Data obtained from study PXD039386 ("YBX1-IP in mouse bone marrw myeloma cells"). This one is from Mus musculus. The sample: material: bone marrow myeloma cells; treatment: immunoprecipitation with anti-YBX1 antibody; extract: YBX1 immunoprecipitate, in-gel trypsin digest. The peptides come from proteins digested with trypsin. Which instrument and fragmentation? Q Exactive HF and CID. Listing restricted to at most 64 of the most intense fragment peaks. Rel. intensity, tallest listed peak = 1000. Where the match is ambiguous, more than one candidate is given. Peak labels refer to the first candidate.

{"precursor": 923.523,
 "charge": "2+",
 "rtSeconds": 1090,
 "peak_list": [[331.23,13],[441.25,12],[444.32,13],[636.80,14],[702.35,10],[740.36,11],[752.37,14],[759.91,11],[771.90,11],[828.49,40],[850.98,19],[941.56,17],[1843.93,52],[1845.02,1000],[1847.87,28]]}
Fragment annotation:
* 331.23 = y3
* 444.32 = y4
* 828.49 = y7
Candidates:
- LQQAAQQHIQQQLLAK 90%
PTMs: none
Chemical formula: C80H136N26O24
Monoisotopic mass: 1845.0221 Da
Cleavages seen: 3 of 15
Species: Mus musculus